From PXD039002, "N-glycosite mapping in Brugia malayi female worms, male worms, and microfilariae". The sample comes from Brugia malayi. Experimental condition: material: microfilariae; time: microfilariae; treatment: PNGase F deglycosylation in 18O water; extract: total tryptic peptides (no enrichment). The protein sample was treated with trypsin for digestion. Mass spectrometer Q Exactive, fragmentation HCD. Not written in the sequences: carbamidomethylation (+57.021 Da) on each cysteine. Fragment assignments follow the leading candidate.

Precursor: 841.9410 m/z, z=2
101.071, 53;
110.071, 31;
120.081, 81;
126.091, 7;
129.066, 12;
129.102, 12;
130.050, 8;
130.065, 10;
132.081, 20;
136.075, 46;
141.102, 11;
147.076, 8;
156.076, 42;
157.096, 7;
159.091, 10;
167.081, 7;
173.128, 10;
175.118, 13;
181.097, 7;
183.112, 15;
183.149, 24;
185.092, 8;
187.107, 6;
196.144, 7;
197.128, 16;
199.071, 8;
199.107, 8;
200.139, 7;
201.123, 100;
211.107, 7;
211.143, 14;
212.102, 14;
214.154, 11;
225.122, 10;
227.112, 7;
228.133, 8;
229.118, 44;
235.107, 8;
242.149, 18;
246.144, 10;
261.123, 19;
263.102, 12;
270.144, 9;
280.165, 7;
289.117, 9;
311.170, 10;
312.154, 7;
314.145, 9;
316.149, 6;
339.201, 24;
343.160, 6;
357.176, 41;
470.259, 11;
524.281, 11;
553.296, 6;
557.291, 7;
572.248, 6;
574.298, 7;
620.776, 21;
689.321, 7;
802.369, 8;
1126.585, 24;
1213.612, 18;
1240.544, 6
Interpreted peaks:
ion	m/z
y1	156.076
y2	227.112
y3	314.145
y5	574.298
y6	689.321
y10	1126.585
y11	1213.612
b2	229.118
b3	357.176
b4	470.259
b5	557.291
b2-H2O	211.107
a2	201.123
int SP-CO	157.096
int SP-H2O	167.081
int PI-CO	183.149
int SP	185.092
int QV-CO	200.139
int PI	211.143
int LQ-CO	214.154
int QV	228.133
int DF-CO	235.107
int LQ	242.149
int DF	263.102
int PIQ	339.201
int QVD	343.160
int PIQVD	553.296
Imm-Q	101.071
Imm-H	110.071
Imm-F	120.081
Call: DLQISPIQVDFISAH
Certainty: 99%
Close rivals: none close
Elemental formula: C76H119N19O24
Theoretical neutral mass: 1681.8675 Da
Precursor error: -0.1 ppm
Intensity explained: 63%
Bond coverage: 9 of 14
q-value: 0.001
Neutral mass: 1681.867 Da
Specificity: one end was not made by the enzyme
Residues whose order the peaks leave open: D1-L2, P6-V9, F11-I12